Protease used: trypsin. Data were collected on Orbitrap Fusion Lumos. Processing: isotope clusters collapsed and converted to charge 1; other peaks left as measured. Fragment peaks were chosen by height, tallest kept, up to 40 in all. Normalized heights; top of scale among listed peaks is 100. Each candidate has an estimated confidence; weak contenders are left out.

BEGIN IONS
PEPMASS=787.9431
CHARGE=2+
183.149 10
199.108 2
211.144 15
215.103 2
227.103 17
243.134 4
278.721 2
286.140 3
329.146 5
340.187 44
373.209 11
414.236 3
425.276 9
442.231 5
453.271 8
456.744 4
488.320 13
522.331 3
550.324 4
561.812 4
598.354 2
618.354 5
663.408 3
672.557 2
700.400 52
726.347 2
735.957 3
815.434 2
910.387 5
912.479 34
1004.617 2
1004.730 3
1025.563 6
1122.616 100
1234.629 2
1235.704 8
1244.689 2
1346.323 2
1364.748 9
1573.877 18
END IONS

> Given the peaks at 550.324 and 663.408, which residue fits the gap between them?
Observed 113.084, residue mass 113.084, matched to leucine or isoleucine (L/I).

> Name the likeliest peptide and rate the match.
LPELPLPDPDISIR - very high

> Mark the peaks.
m/z 1122.616: y10
m/z 700.400: y6
m/z 340.187: b3
m/z 912.479: y8
m/z 227.103: int(PE)
m/z 211.144: b2
m/z 488.320: y4
m/z 183.149: a2
m/z 1364.748: y12
m/z 425.276: a4
m/z 453.271: b4
m/z 1235.704: y11
m/z 1025.563: y9
m/z 618.354: y11²⁺
m/z 456.744: y8²⁺
m/z 561.812: y10²⁺
m/z 243.134: int(EL)
m/z 550.324: b5
m/z 522.331: a5
m/z 663.408: b6
m/z 199.108: int(PE-CO)
m/z 815.434: y7

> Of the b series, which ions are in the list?
b2, b3, b4, b5 and b6.

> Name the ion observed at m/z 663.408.
mz=663.408; ion=b6; description=the first 6 residues (LPELPL), charge 1+

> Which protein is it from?
ARF guanine-nucleotide exchange factor 1 (GEA1, P47102), residues 963 to 976.